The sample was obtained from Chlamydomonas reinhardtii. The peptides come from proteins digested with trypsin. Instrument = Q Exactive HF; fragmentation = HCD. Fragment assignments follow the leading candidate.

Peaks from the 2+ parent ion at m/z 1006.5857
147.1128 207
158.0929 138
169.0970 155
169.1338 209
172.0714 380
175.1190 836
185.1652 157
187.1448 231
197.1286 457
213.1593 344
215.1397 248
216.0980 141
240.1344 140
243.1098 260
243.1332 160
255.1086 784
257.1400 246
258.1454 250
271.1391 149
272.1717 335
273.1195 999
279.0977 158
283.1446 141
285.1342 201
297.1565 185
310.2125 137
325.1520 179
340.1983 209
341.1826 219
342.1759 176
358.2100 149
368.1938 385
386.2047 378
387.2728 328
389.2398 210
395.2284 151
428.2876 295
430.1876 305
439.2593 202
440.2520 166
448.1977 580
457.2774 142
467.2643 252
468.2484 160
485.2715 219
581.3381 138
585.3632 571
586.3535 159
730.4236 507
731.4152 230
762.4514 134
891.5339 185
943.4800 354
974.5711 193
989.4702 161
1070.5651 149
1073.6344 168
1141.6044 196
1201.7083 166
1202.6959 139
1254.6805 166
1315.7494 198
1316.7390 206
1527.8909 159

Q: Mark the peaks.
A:
147.1128 y1
172.0714 b2
243.1098 internal NGA
255.1086 b3-18
258.1454 y2-18
271.1391 internal VNG
273.1195 b3
310.2125 internal PVI
342.1759 internal VNGA
358.2100 a4
368.1938 b4-18
386.2047 b4
389.2398 y3
457.2774 a5
467.2643 b5-18
468.2484 b5-17
485.2715 b5
581.3381 b6-17
585.3632 y5
974.5711 y9
1073.6344 y10
1201.7083 y12
1315.7494 y13
1527.8909 y15

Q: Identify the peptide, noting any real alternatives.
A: GNTLVLVNGAVGGFKPVIEK
Match probability: 0.99
Close rivals: none

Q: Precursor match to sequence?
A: Referenced to the computed m/z of 1006.5806, the error is +5.1 ppm.

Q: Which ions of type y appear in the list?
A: y1, y3, y5, y9, y10, y12, y13 and y15.

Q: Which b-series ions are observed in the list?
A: b2, b3, b4 and b5.

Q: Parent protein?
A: Uncharacterized protein (CHLRE_10g463350v5, A8I1E4), residues 109 to 128.